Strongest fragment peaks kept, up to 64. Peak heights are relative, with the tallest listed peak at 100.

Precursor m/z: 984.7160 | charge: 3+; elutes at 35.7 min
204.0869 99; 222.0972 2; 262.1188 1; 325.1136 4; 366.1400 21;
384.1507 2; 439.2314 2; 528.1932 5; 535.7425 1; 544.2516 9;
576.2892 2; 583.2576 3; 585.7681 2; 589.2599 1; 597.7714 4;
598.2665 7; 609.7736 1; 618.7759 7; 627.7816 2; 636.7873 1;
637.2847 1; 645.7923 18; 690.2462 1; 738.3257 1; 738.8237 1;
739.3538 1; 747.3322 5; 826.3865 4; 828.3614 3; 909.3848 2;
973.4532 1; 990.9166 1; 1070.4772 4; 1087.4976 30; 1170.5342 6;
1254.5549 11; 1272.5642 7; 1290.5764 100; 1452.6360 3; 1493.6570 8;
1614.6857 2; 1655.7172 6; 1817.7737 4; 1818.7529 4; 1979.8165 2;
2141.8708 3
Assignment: N[Glycan:HexNAc2Hex9]FSYHTYR 90%
Modified residues: an N-glycan of composition HexNAc2Hex9 on N1; Calculated mass: 2951.1225 Da; Precursor error: +1.3 ppm; Bonds covered: 5 of 7
Assignments:
204.0869	HexNAc oxonium
262.1188	b2
366.1400	HexHexNAc oxonium
439.2314	y3
528.1932	Hex2HexNAc oxonium
544.2516	Y0²⁺
576.2892	y4
645.7923	Y1²⁺
739.3538	y5
747.3322	Y2²⁺
826.3865	y6
828.3614	Y3²⁺
909.3848	Y4²⁺
973.4532	y7
1087.4976	Y0
1290.5764	Y1
1493.6570	Y2
1655.7172	Y3
1817.7737	Y4
1979.8165	Y5

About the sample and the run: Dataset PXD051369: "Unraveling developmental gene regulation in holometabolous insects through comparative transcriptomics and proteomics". Derived from Bombyx mori. Conditions of this sample: material: whole animal; time: egg, freshly laid (white); stage: egg. Digestion enzyme: trypsin. Instrument: Orbitrap Exploris 480; fragmentation: HCD.